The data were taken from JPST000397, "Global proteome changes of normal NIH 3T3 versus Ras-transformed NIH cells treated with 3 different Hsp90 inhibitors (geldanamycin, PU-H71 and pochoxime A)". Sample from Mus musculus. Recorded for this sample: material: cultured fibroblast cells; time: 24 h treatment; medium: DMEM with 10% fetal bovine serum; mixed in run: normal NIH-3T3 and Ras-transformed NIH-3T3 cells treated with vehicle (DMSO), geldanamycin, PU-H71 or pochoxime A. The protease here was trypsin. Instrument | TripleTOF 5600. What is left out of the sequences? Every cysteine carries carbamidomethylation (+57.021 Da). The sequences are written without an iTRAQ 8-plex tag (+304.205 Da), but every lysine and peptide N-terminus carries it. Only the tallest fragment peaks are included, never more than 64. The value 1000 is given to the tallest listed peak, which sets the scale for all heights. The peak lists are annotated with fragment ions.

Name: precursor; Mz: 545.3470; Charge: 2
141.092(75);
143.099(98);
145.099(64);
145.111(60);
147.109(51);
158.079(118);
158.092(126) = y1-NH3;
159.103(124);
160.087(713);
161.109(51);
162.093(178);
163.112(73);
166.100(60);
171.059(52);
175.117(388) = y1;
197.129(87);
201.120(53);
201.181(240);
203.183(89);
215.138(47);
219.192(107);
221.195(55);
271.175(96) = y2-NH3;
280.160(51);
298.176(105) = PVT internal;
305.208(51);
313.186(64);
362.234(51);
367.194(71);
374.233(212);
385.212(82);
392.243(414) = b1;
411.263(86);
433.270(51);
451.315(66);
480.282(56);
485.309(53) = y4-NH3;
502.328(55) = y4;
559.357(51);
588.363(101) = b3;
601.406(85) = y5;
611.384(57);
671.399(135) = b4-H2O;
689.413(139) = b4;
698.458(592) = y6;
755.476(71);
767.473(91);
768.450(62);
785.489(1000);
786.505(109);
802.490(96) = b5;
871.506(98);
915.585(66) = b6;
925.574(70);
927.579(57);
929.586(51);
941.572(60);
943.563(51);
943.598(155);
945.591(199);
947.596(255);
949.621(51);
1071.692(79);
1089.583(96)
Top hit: SPVTLLR, confident
Cleavages seen: 6 of 6
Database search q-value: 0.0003
Order not shown by the fragments: none